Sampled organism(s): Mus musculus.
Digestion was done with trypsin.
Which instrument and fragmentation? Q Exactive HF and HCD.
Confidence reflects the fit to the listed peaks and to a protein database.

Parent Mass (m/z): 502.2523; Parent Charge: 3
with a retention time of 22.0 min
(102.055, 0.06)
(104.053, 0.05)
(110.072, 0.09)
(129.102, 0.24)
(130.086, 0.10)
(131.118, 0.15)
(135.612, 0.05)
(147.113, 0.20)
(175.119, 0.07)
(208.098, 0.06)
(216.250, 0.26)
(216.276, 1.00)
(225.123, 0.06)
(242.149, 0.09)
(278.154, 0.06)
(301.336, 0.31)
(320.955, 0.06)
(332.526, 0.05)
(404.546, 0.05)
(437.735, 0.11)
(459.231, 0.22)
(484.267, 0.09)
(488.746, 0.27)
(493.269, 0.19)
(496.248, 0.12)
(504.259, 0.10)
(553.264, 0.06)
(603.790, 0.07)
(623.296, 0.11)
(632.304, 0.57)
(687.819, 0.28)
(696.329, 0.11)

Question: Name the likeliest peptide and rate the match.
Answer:
- LQGTEPRPSSSSMK - very high

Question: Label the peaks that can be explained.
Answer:
| m/z | ion |
|---|---|
| 147.113 | y1+ |
| 278.154 | y2+ |
| 488.746 | y9++ |
| 553.264 | y10++ |
| 603.790 | y11++ |
| 632.304 | y12++ |
| 696.329 | y13++ |
| 242.149 | b2+ |
| 129.102 | y1-H2O+ |
| 130.086 | y1-NH3+ |
| 623.296 | y12-H2O++ |
| 687.819 | y13-NH3++ |
| 225.123 | b2-NH3+ |
| 496.248 | p-H2O+++ |
| 102.055 | imm E |
| 104.053 | imm M |

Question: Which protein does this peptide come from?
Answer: Kinesin light chain 4 (Klc4, Q9DBS5), residues 573 to 586.

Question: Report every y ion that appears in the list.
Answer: y1, y2, y9, y10, y11, y12 and y13.

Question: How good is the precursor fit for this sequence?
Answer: With a calculated m/z of 502.2523, the error comes to 0.0 ppm.